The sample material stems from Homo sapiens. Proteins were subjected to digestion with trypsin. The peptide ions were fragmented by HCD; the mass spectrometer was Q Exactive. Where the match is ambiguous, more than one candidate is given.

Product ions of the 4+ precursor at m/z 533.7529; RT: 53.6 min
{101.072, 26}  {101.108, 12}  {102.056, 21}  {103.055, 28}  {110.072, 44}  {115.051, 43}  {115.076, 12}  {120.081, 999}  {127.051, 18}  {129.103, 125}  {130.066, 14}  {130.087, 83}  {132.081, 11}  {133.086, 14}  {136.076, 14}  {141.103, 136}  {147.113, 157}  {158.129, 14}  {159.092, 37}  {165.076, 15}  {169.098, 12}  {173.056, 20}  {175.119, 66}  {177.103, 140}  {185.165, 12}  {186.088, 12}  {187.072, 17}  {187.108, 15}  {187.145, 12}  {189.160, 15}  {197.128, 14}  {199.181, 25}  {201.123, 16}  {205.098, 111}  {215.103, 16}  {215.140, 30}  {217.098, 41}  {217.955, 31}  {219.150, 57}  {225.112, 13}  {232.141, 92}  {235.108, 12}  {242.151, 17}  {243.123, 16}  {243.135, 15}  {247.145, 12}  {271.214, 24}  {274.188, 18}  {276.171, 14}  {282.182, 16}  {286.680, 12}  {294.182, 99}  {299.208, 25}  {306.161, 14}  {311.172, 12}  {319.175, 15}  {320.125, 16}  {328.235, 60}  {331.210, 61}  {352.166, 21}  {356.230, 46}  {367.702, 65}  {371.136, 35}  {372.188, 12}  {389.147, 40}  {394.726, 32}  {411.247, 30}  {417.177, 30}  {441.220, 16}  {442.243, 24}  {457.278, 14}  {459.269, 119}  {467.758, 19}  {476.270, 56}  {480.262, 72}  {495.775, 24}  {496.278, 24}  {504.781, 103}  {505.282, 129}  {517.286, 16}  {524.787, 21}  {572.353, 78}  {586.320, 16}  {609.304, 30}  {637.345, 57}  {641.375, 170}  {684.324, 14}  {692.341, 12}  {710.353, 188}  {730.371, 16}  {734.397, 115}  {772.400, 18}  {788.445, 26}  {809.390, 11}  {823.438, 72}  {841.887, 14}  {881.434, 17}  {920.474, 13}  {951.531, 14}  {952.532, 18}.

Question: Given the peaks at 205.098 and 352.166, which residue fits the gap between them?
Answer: Observed difference: 147.068. Matching residue: phenylalanine (F). Residue mass: 147.068.

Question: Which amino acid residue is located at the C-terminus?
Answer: R, that is, arginine.

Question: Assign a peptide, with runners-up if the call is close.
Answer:
- FGFVDAQK[GG]EDM[Oxidation]PPEHVR: 99%

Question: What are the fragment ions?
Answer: 101.07 -> imm Q | 102.06 -> imm E | 110.07 -> imm H | 120.08 -> imm F | 175.12 -> y1 | 177.10 -> a2 | 205.10 -> b2 | 274.19 -> y2 | 319.18 -> y5^2 | 352.17 -> b3 | 367.70 -> y6^2 | 411.25 -> y3 | 441.22 -> y7^2 | 442.24 -> internal AQK[GG] | 637.35 -> y5 | 684.32 -> y10^2 | 734.40 -> y6 | 881.43 -> y7

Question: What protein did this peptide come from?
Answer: Pre-mRNA-processing-splicing factor 8 (PRPF8, Q6P2Q9), residues 51 to 67.

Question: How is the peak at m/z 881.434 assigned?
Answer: The signal at m/z 881.434 corresponds to y7, namely the last 7 residues (MPPEHVR), charge 1+.

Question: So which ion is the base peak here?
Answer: The ion imm F gives the peak at m/z 120.081; it corresponds to the immonium ion of phenylalanine.

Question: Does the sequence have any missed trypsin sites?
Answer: No missed cleavages.